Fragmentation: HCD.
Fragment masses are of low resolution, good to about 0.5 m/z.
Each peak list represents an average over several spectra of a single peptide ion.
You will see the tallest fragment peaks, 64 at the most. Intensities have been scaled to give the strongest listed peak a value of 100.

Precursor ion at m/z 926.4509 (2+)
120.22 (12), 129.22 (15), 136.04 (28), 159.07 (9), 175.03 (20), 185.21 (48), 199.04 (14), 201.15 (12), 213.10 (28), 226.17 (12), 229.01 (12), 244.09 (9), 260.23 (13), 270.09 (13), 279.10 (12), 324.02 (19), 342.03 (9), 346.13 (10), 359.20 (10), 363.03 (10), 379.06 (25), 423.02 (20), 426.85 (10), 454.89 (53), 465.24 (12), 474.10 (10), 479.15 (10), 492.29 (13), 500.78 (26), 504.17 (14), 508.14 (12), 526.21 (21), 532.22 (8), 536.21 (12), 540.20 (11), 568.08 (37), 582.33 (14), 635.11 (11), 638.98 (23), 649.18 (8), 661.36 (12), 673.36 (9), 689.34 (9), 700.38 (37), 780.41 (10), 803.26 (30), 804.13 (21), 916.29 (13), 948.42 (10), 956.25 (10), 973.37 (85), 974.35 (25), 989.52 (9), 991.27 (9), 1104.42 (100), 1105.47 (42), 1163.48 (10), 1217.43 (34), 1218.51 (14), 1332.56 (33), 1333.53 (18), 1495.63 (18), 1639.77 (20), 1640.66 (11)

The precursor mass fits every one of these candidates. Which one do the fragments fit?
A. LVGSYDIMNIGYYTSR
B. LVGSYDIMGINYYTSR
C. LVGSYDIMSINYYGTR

Pick B, LVGSYDIMGINYYTSR. The matched b and y ions number 14 for A, 16 for B and 10 for C.

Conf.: 99%
Identified fragments:
136.04,Y immonium
175.03,y1
185.21,a2
213.10,b2
244.09,y2-H2O
270.09,b3
346.13,y3-NH3
363.03,y3
492.29,a5
508.14,y4-H2O
526.21,y4
635.11,b6
689.34,y5
803.26,y6
916.29,y7
973.37,y8
974.35,y8 isotope
1104.42,y9
1105.47,y9 isotope
1163.48,b11
1217.43,y10
1218.51,y10 isotope
1332.56,y11
1333.53,y11 isotope
1495.63,y12
1639.77,y14
1640.66,y14 isotope